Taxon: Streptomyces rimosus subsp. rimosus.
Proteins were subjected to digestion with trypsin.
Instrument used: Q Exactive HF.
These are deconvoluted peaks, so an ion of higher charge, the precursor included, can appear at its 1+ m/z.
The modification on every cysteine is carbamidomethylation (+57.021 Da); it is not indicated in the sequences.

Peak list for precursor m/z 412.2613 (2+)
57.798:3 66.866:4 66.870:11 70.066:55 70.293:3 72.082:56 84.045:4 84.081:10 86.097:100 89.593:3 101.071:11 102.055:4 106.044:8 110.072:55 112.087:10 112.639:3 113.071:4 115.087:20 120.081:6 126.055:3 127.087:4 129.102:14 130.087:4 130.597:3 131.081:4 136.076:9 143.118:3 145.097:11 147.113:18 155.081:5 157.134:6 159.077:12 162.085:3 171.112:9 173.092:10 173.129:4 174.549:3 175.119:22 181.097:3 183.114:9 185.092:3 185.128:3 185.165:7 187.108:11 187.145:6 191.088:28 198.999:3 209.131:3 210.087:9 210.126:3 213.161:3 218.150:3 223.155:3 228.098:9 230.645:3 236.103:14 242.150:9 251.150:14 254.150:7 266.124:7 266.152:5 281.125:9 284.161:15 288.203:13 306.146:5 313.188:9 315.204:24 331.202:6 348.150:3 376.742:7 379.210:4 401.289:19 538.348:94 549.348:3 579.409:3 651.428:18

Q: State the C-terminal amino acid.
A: Arginine, symbol R.

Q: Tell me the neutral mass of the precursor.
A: Evaluating 2 × (m/z − 1.00728) gives 822.508 Da.

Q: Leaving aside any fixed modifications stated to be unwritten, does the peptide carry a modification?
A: None to report.

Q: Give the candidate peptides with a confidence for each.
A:
  ATLHLLR	very high, 98%

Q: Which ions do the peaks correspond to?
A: 86.10 (imm L/I), 110.07 (imm H), 112.09 (imm R-NH3), 145.10 (a2+), 155.08 (b2-H2O+), 173.09 (b2+), 175.12 (y1+), 288.20 (y2+), 376.74 (y6++), 401.29 (y3+), 538.35 (y4+), 651.43 (y5+)

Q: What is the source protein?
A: ATPase family associated with various cellular activities (AAA) (SRIMR7_30570, A0ABY3ZDJ3), residues 267 to 273.

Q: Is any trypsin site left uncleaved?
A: No site was missed.

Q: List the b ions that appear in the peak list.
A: b2.